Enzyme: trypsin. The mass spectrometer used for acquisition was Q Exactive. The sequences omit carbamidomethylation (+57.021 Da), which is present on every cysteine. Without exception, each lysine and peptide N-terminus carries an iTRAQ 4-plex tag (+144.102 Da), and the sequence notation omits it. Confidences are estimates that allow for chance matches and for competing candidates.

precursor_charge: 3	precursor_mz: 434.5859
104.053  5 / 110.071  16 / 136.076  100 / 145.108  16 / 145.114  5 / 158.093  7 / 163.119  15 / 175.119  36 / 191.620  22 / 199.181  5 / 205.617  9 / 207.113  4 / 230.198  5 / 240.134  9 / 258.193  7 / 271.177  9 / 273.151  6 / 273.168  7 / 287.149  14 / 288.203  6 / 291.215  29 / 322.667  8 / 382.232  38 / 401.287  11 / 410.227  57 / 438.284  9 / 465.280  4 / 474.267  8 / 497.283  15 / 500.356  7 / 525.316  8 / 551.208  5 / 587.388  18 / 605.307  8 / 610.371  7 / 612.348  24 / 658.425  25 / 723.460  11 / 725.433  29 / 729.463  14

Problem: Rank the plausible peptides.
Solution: AGHYAASVIIR
Certainty: 99%
Also possible: nothing close

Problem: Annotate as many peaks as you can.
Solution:
| m/z | ion |
|---|---|
| 136.076 | immonium Y |
| 410.227 | b3 |
| 382.232 | a3 |
| 175.119 | y1 |
| 658.425 | y6 |
| 587.388 | y5 |
| 110.071 | immonium H |
| 145.108 | cleaved tag |
| 729.463 | y7 |
| 287.149 | b4^2+ |
| 401.287 | y3 |
| 205.617 | b3^2+ |
| 271.177 | y2-NH3 |
| 322.667 | b5^2+ |
| 500.356 | y4 |
| 273.168 | b2 |
| 158.093 | y1-NH3 |
| 288.203 | y2 |

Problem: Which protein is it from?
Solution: Adenosine kinase (Adk, P55264), residues 338 to 348.

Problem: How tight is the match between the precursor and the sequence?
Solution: Theoretical m/z 434.5864; mass error -1.1 ppm.